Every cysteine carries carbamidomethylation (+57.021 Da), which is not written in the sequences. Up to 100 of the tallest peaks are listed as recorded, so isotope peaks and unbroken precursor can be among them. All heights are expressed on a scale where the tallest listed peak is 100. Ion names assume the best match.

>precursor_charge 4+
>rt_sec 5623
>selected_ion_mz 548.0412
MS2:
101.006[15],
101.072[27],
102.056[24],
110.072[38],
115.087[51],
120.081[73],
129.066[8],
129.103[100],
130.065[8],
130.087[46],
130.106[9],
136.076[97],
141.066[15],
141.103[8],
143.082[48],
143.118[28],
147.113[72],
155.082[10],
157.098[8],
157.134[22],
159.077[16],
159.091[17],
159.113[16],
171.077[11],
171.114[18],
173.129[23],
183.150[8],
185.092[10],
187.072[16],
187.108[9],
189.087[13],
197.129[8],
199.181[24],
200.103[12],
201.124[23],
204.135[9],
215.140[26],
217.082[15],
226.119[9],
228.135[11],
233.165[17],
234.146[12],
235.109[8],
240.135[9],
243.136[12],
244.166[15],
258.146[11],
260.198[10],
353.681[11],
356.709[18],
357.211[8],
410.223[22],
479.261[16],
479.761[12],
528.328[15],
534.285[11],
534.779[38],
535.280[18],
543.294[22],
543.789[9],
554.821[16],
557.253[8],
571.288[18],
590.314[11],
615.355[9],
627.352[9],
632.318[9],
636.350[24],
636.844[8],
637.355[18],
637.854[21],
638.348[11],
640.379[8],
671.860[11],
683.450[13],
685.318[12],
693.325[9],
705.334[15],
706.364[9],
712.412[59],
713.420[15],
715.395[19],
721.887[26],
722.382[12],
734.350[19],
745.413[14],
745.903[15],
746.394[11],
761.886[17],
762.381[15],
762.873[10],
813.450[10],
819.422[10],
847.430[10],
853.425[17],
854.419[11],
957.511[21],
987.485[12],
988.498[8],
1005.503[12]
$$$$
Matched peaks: 147.113 [y1 +K]; 528.328 [y4 +PRQ]; 615.355 [y5 +S]; 712.412 [y6 +P]; 356.709 [y6^2+]; 813.450 [y7 +T]; 957.511 [y9 +GS]; 479.261 [y9^2+]; 543.294 [y10^2+ +Q]; 636.350 [y12^2+ +SV]; 671.860 [y13^2+ +A]; 187.072 [b2 +AD]; 571.288 [b5 +VER]; 734.350 [b6 +Y]; 847.430 [b7 +I]; 1005.503 [b9 +AS]; 129.103 [y1-H2O]; 130.087 [y1-NH3]; 534.285 [y10-H2O^2+]; 534.779 [y10-NH3^2+]; 987.485 [b9-H2O]; 159.077 [a2]; 258.146 [a3]; 101.072 [imm(Q)]; 102.056 [imm(E)]; 136.076 [imm(Y)]; 130.106 [y1-H2O iso1]; 357.211 [y6^2+ iso1]; 479.761 [y9^2+ iso1]; 535.280 [y10-NH3^2+ iso1]; 713.420 [y6 iso1]
Rank 1: ADVERYIASVQGSTPSPRQK
Confidence in the match: 0.99
Formula: C93H153N29O32
Backbone bonds with an ion: 13 of 19
From protein: E3 SUMO-protein ligase RanBP2 (RANBP2, P49792)

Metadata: Organism of origin: Homo sapiens. Sample details: method: Q Exactive, LC-MS/MS. Peptides were produced with trypsin as the protease. For these spectra the fragmentation method was HCD.